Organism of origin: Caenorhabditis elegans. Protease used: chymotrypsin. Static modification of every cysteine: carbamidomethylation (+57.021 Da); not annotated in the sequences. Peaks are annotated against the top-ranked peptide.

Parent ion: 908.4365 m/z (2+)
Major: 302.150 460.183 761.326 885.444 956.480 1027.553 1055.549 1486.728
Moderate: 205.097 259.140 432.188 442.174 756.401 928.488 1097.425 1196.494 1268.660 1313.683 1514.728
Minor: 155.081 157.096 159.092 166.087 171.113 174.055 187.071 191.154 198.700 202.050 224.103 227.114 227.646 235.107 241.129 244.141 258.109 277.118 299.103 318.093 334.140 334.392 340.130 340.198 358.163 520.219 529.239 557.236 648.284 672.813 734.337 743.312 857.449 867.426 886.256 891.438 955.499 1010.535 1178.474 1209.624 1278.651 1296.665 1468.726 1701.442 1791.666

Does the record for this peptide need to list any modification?
Affirmative: dioxidation on W14.

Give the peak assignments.
205.10: y1, 302.15: y2, 520.22: y3, 761.33: y6, 244.14: b2, 756.40: b7, 885.44: b8, 956.48: b9, 1055.55: b10, 1209.62: b12, 1296.67: b13, 1514.73: b14, 743.31: y6-H2O, 227.11: b2-NH3, 340.20: b3-NH3, 867.43: b8-H2O, 1278.65: b13-H2O, 857.45: a8, 928.49: a9, 1027.55: a10, 1268.66: a13, 1486.73: a14, 155.08: internal PG, 171.11: internal AV, 187.07: internal GE, 460.18: internal PGSW(+31.99), 557.24: internal PGSW(+31.99)P, 159.09: imm. W

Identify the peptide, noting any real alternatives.
SRIVNGEEAVPGSW(+31.99)PW (very likely)